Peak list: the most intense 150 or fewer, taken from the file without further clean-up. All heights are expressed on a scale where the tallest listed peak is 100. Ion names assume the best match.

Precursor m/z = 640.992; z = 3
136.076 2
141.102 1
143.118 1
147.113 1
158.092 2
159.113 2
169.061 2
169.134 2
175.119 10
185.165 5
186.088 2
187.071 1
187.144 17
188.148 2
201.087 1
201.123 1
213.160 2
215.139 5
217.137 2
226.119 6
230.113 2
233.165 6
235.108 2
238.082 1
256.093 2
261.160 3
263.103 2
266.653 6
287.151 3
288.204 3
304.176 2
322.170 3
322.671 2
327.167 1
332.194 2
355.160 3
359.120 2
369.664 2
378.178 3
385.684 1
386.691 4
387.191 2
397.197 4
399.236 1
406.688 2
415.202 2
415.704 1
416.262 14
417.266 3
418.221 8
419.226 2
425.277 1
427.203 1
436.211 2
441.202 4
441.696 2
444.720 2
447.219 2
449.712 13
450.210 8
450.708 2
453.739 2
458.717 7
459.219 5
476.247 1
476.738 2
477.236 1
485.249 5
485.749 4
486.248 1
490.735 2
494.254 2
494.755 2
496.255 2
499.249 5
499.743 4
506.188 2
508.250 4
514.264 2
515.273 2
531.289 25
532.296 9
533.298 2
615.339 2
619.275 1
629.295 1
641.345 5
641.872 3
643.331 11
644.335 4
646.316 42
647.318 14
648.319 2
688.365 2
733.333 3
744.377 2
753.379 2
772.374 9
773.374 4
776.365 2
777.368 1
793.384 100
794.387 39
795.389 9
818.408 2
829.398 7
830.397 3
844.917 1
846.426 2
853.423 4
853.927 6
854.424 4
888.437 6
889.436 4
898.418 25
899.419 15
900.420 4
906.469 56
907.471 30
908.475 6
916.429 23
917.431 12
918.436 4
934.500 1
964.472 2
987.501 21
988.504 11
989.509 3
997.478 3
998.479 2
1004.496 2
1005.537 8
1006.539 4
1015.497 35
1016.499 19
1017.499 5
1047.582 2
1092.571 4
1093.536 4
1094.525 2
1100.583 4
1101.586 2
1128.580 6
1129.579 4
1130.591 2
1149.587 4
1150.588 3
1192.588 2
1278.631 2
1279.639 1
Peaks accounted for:
175.119 → y1
288.204 → y2
416.262 → y3
531.289 → y4
646.316 → y5
793.384 → y6
397.197 → y6^2
906.469 → y7
453.739 → y7^2
1005.537 → y8
1092.571 → y9
1149.587 → y10
1278.631 → y11
304.176 → b2
418.221 → b3
643.331 → b5
322.170 → b5^2
772.374 → b6
386.691 → b6^2
829.398 → b7
415.202 → b7^2
916.429 → b8
458.717 → b8^2
1015.497 → b9
508.250 → b9^2
1128.580 → b10
158.092 → y1-17
399.236 → y3-17
514.264 → y4-17
629.295 → y5-17
776.365 → y6-17
287.151 → b2-17
378.178 → b6-17^2
406.688 → b7-17^2
898.418 → b8-18
449.712 → b8-18^2
997.478 → b9-18
499.249 → b9-18^2
499.743 → b9-17^2
615.339 → a5
744.377 → a6
888.437 → a8
987.501 → a9
1100.583 → a10
169.061 → internal EG-18
185.165 → internal VI-28
187.071 → internal EG
213.160 → internal VI
226.119 → internal PQ
233.165 → internal IF-28
235.108 → internal FN(deam)-28
261.160 → internal IF
263.103 → internal FN(deam)
355.160 → internal PQE
359.120 → internal N(deam)DQ
506.188 → internal FN(deam)DQ
322.671 → b5^2 iso1
387.191 → b6^2 iso1
415.704 → b7^2 iso1
417.266 → y3 iso1
419.226 → b3 iso1
450.210 → b8-18^2 iso1
450.708 → b8-18^2 iso2
459.219 → b8^2 iso1
532.296 → y4 iso1
533.298 → y4 iso2
644.335 → b5 iso1
647.318 → y5 iso1
648.319 → y5 iso2
773.374 → b6 iso1
777.368 → y6-17 iso1
794.387 → y6 iso1
795.389 → y6 iso2
830.397 → b7 iso1
889.436 → a8 iso1
899.419 → b8-18 iso1
900.420 → b8-18 iso2
907.471 → y7 iso1
908.475 → y7 iso2
917.431 → b8 iso1
918.436 → b8 iso2
988.504 → a9 iso1
989.509 → a9 iso2
998.479 → b9-18 iso1
1006.539 → y8 iso1
1016.499 → b9 iso1
1017.499 → b9 iso2
1101.586 → a10 iso1
1129.579 → b10 iso1
1130.591 → b10 iso2
1150.588 → y10 iso1
1279.639 → y11 iso1
Likeliest peptide: FRNPQEGSVIFN(deam)DQIR
Assignment confidence: confident
Mods: deamidation on N12
Elemental formula: C84H129N25O27
Monoisotopic mass: 1919.9490 Da
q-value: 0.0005
From protein: Glutamate--tRNA ligase (gltX, Q7N6Y2)
Location: 143-158
Neutral mass: 1919.954 Da
Residues the ladder does not order: F1-R2, P4-Q5

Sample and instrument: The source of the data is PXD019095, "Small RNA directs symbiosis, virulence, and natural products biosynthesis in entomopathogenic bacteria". The sample derives from Photorhabdus laumondii. Digestion of the proteins employed trypsin. The spectra were recorded on Q Exactive.